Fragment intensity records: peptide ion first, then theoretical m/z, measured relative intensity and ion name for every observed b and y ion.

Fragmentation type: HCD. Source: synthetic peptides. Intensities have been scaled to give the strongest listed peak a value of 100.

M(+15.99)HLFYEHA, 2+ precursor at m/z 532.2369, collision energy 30
227.11	87	y2+
285.10	100	b2+
356.16	21	y3+
398.19	49	b3+
458.72	37	y7++
487.71	36	b7++
519.22	29	y4+
666.29	78	y5+
708.32	21	b5+
779.37	95	y6+
837.36	48	b6+
916.43	20	y7+

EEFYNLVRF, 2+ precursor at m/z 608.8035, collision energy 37
166.09	7	y1+
259.09	36	b2+
322.19	22	y2+
406.16	3	b3+
421.26	26	y3+
534.34	34	y4+
648.38	100	y5+
811.45	100	y6+
958.51	68	y7+
1087.56	5	y8+

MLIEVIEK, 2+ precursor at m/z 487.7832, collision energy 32
147.11	4	y1+
245.13	78	b2+
389.24	58	y3+
488.31	21	y4+
617.35	6	y5+
730.43	100	y6+
843.52	53	y7+